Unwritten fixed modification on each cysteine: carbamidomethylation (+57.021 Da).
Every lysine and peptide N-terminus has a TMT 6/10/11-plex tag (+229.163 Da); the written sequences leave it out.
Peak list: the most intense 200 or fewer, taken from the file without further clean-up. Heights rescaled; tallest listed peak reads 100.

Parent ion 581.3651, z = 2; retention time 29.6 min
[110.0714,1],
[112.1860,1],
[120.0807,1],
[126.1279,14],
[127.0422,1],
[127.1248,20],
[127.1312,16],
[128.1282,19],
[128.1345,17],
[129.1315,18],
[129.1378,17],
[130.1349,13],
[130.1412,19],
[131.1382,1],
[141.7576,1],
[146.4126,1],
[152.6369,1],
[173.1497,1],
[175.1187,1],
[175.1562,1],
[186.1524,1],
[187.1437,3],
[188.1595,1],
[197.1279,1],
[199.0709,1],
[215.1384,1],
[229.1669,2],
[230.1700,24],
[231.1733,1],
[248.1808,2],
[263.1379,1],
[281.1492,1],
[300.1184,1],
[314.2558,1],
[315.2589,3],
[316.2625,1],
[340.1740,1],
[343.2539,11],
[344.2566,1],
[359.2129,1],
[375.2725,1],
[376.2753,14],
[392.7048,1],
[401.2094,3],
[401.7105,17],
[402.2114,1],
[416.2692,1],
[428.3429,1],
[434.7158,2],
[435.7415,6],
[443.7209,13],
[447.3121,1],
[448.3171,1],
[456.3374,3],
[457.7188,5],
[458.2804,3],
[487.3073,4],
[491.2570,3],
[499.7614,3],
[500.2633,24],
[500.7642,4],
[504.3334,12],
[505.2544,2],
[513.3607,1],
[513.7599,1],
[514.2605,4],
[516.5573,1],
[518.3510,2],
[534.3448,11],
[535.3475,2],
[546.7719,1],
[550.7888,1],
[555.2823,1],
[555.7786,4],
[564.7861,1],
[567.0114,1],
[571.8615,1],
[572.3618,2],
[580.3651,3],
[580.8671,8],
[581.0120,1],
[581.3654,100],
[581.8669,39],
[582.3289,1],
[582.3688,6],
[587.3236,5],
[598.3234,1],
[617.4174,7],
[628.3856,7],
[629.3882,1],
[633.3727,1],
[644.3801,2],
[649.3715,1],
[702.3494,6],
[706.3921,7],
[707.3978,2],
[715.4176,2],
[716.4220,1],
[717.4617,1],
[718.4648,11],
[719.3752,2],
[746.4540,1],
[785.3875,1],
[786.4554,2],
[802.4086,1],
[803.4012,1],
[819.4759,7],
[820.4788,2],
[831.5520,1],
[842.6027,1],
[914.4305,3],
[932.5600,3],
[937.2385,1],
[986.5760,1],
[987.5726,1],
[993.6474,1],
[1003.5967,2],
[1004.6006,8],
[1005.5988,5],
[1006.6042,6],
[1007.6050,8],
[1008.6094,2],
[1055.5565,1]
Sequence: LIGDSAK
Assignment confidence: fairly high, 95%
Modified residues: only the fixed ones; Formula: C46[13C]8H94N10[15N]2O15; Mass error: -1.2 ppm; Explained intensity: 64%; Cleavages seen: 6 of 6; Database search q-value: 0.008
Explained peaks: y1 = 376.2753, y2 = 447.3121, y3 = 534.3448, y4 = 649.3715, y5 = 706.3921, y6 = 819.4759, b1 = 343.2539, b2 = 456.3374, b3 = 513.3607, b4 = 628.3856, b5 = 715.4176, b6 = 786.4554, a1 = 315.2589, a2 = 428.3429, precursor-H2O(2+) = 572.3618, precursor(2+) = 581.3654, cleaved tag = 230.1700, tag reporter = 126.1279, tag reporter = 127.1248, tag reporter = 127.1312, tag reporter = 128.1282, tag reporter = 128.1345, tag reporter = 129.1315, tag reporter = 129.1378, tag reporter = 130.1349, tag reporter = 130.1412, tag reporter = 131.1382, cleaved tag M+1 = 231.1733, a1 M+1 = 316.2625, b1 M+1 = 344.2566, y3 M+1 = 535.3475, precursor(2+) M+1 = 581.8669, precursor(2+) M+2 = 582.3688, b4 M+1 = 629.3882, y5 M+1 = 707.3978, b5 M+1 = 716.4220, y6 M+1 = 820.4788

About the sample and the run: The sample originates from Eriocheir sinensis. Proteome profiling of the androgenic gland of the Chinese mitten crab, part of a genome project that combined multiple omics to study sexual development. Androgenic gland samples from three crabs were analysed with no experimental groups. Androgenic glands ground in liquid nitrogen, sonicated in lysis buffer, proteins digested; peptides likely fractionated and analysed by LC-MS/MS on a Q Exactive HF. Conditions of this sample: material: androgenic gland. Proteolytic enzyme: trypsin. Measured on Q Exactive HF (HCD).